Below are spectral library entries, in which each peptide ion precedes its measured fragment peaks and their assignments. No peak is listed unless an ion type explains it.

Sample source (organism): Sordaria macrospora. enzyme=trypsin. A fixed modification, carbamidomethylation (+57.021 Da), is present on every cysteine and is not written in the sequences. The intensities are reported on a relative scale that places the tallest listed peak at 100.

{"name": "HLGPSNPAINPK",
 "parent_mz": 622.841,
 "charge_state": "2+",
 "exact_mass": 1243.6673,
 "mass": [86.097, 87.056, 110.072, 129.102, 130.086, 147.113, 223.155, 226.156, 244.165, 251.150, 290.161, 299.136, 308.171, 341.181, 352.180, 358.208, 387.699, 396.224, 469.254, 471.292, 497.770, 554.312, 588.285, 606.295, 613.833, 639.384, 753.423, 774.386, 859.476, 869.466, 887.473, 937.507, 977.506, 983.505, 994.530, 1001.520, 1107.622],
 "y": [6, 1, 47, 8, 2, 8, 63, 7, 39, 83, 9, 1, 7, 8, 3, 15, 3, 4, 2, 5, 1, 2, 2, 12, 6, 17, 4, 12, 5, 2, 14, 13, 3, 2, 100, 21, 15],
 "assignment": ["immonium L/I", "immonium N", "immonium H", "y1-H2O", "y1-NH3", "y1", "a2", "y2-H2O", "y2", "b2", "b3-H2O", "int. PSN", "b3", "y3-NH3", "b7^2", "y3", "b8^2", "int. NPAI", "y9^2", "y4", "y10^2", "y11^2", "b6-H2O", "b6", "prec-H2O^2", "y6", "y7", "b8", "a9", "b9-H2O", "b9", "y9", "y10-NH3", "b10-H2O", "y10", "b10", "y11"]}
Probability correct: 0.99

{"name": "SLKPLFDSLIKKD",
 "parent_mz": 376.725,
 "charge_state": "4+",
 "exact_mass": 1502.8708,
 "mass": [120.081, 134.045, 173.128, 175.071, 183.149, 201.123, 203.067, 211.144, 233.165, 235.108, 242.186, 257.197, 261.158, 262.140, 263.103, 298.140, 311.207, 314.207, 316.149, 329.218, 339.238, 350.134, 352.222, 358.213, 370.280, 390.235, 408.260, 409.735, 426.269, 429.233, 463.221, 473.237, 483.266, 503.319, 521.346, 539.352, 588.334, 616.405, 685.418, 703.436, 818.463, 965.534, 1078.611],
 "y": [88, 4, 100, 7, 32, 17, 3, 19, 7, 9, 20, 13, 2, 31, 14, 8, 4, 3, 8, 3, 7, 6, 10, 3, 6, 30, 3, 5, 12, 3, 3, 9, 9, 25, 3, 9, 13, 11, 5, 19, 17, 23, 4],
 "assignment": ["immonium F", "y1", "a2", "int. DS-CO", "int. PL-CO", "b2", "int. DS", "int. PL", "int. LF-CO", "int. FD-CO", "int. LK", "int. KK", "int. LF", "y2", "int. FD", "int. DSL-H2O", "b3-H2O", "int. SLI", "int. DSL", "b3", "int. LKP", "int. FDS", "y6^2", "int. PLF", "int. IKK", "y3", "b4-H2O", "y7^2", "b4", "int. DSLI", "int. LFDS", "int. PLFD", "y8^2", "y4", "b5-H2O", "b5", "y10^2", "y5", "y6-H2O", "y6", "y7", "y8", "y9"]}
Probability correct: 0.99

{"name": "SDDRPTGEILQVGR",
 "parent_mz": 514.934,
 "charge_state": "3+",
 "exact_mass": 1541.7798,
 "mass": [158.093, 175.072, 175.119, 187.071, 200.140, 203.066, 228.134, 232.140, 242.150, 331.208, 441.257, 442.240, 459.266, 474.194, 572.352, 672.293, 685.433, 729.313, 830.368, 858.358, 943.450, 971.442],
 "y": [4, 4, 15, 3, 4, 4, 4, 14, 7, 30, 10, 14, 61, 6, 60, 4, 12, 7, 12, 100, 11, 44],
 "assignment": ["y1-NH3", "a2", "y1", "int. GE", "int. QV-CO", "b2", "int. QV", "y2", "int. LQ", "y3", "y4-H2O", "y4-NH3", "y4", "b4", "y5", "b6", "y6", "b7", "a8", "b8", "a9", "b9"]}
Probability correct: 0.99

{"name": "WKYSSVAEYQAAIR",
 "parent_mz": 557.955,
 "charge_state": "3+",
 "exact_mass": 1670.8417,
 "mass": [136.075, 159.092, 175.119, 271.173, 288.203, 298.155, 359.240, 430.276, 541.312, 721.399, 751.376, 822.415, 832.432, 850.441, 951.450],
 "y": [100, 17, 36, 8, 8, 7, 32, 96, 20, 68, 7, 12, 7, 34, 18],
 "assignment": ["immonium Y", "immonium W", "y1", "y2-NH3", "y2", "b2-NH3", "y3", "y4", "y5-NH3", "y6", "b6", "b7", "y7-H2O", "y7", "b8"]}
Probability correct: 0.99

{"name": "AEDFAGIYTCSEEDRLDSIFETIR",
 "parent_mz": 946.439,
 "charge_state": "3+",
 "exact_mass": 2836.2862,
 "mass": [201.087, 219.113, 235.108, 245.076, 263.103, 276.135, 316.114, 334.140, 389.254, 391.162, 435.186, 445.174, 463.183, 506.224, 534.219, 591.240, 665.365, 676.327, 704.327, 865.478, 935.444, 980.504, 1093.580, 1249.687, 1364.717, 1970.919, 2133.972],
 "y": [10, 2, 4, 3, 4, 2, 20, 5, 3, 3, 6, 2, 3, 2, 3, 4, 2, 2, 3, 17, 2, 3, 2, 10, 2, 31, 100],
 "assignment": ["b2", "int. FA", "int. DF-CO", "int. ED", "int. DF", "int. FAG", "b3", "int. DFA", "y3", "int. DFAG", "a4", "b4-H2O", "b4", "a5", "b5", "b6", "y5", "a7", "b7", "y7", "y15^2", "y8", "y9", "y10", "y11", "y16", "y17"]}
Probability correct: 0.99